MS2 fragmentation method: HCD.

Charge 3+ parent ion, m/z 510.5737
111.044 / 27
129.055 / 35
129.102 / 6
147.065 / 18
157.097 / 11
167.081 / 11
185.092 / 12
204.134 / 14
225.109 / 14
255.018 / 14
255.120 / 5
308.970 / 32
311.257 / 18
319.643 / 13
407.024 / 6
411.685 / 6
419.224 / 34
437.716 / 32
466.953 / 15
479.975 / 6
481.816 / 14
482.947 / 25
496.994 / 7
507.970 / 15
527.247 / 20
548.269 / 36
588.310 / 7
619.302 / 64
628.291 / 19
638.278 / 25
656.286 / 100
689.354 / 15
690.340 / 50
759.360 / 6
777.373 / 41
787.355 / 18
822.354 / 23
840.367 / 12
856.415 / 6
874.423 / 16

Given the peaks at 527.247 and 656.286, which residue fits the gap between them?
The gap is 129.039, which matches glutamate (E), residue mass 129.043.

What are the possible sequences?
1) PPSSGTEPSAAESQGK | 0.98

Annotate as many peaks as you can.
204.13 (y2), 419.22 (y4), 548.27 (y5), 619.30 (y6), 690.34 (y7), 777.37 (y8), 874.42 (y9), 437.72 (y9²⁺), 527.25 (b6), 656.29 (b7), 840.37 (b9), 129.10 (y1-H2O), 759.36 (y8-H2O), 856.42 (y9-H2O), 638.28 (b7-H2O), 822.35 (b9-H2O), 628.29 (a7), 157.10 (internal PS-CO), 167.08 (internal PS-H2O), 185.09 (internal PS)

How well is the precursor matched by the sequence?
The m/z calculates to 510.5741, so the error is -0.8 ppm.

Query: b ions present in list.
b6, b7 and b9.